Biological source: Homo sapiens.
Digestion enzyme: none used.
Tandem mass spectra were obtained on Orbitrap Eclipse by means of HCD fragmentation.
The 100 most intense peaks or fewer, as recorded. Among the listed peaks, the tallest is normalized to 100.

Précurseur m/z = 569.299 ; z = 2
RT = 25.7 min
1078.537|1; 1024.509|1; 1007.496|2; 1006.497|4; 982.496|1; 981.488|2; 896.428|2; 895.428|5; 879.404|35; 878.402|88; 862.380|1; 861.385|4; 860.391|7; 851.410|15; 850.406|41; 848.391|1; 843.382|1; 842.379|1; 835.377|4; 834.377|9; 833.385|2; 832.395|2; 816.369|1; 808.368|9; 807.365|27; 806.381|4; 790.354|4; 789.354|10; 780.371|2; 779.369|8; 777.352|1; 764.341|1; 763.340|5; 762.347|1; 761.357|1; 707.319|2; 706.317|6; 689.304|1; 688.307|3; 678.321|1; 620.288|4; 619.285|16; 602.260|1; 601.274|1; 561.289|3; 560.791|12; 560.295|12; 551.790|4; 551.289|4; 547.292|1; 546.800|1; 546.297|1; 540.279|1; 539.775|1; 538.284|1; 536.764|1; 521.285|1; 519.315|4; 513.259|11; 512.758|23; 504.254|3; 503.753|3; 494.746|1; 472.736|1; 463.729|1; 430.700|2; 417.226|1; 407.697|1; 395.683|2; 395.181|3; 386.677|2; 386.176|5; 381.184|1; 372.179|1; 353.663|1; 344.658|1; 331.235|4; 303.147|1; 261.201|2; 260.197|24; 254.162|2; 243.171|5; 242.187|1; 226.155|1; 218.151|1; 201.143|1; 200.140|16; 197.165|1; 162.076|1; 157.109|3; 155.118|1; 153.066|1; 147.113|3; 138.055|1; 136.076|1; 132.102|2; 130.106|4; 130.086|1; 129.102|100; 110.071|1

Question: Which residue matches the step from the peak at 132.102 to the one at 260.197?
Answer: The residue mass of lysine (K) is 128.095, which matches the gap of 128.095.

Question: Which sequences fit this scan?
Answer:
#1 RPYSDSTAKL, probability 99%

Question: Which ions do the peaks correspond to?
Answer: y1 at 132.102, immonium Y at 136.076, AK internal at 200.140, AK internal M+1 at 201.143, y2-H2O at 242.187, y2-NH3 at 243.171, b2 at 254.162, y2 at 260.197, y2 M+1 at 261.201, y3 at 331.235, b6-H2O²⁺ at 344.658, b6²⁺ at 353.663, b7-H2O²⁺ at 395.181, b7-H2O²⁺ M+1 at 395.683, b3 at 417.226, b8-H2O²⁺ at 430.700, b9-H2O²⁺ at 494.746, b9²⁺ at 503.753, b9²⁺ M+1 at 504.254, y5 at 519.315, parent-H2O²⁺ at 560.295, parent-NH3²⁺ at 560.791, parent-NH3²⁺ M+1 at 561.289, b5-H2O at 601.274, b5-NH3 at 602.260, b5 at 619.285, b5 M+1 at 620.288, a6 at 678.321, b6-H2O at 688.307, b6 at 706.317, b6 M+1 at 707.319, a7 at 779.369, a7 M+1 at 780.371, b7-H2O at 789.354, b7-H2O M+1 at 790.354, b7 at 807.365, b7 M+1 at 808.368, a8 at 850.406, a8 M+1 at 851.410, b8-H2O at 860.391, b8 at 878.402, b8 M+1 at 879.404, y9 at 981.488, y9 M+1 at 982.496, b9 at 1006.497, b9 M+1 at 1007.496